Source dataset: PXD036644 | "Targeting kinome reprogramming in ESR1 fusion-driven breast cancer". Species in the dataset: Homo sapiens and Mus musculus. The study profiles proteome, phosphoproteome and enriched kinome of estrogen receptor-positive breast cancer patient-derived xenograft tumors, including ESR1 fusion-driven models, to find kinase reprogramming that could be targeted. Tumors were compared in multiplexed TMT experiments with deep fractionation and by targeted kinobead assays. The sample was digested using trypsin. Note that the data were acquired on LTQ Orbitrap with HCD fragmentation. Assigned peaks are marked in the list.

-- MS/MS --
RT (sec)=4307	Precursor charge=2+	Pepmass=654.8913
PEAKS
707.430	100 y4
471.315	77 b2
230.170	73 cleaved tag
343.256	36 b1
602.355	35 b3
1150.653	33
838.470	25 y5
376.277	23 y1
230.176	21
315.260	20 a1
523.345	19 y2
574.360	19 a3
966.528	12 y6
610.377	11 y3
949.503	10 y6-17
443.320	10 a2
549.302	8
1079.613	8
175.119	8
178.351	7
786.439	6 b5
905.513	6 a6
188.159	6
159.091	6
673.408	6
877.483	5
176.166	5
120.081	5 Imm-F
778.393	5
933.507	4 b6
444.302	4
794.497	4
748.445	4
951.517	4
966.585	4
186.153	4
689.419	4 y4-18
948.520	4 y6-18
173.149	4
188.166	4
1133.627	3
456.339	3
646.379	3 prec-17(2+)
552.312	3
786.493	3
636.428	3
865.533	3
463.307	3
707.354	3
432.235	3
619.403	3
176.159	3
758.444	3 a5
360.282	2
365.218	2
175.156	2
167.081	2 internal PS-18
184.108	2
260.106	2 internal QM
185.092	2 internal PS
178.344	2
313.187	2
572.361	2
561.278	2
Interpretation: [TMT6plex]-LQMPSFK[TMT6plex]
Reliability: secure
Other possibilities: nothing close
PTMs: a TMT 6/10/11-plex tag on the N-terminus and a TMT 6/10/11-plex tag on K7; Formula: C55[13C]8H103N11[15N]2O14S; Intensity explained: 72%; Cleavages seen: 6 of 6; From protein: Protein AHNAK2 (AHNAK2, Q8IVF2); Organism: Homo sapiens; Order not shown by the fragments: none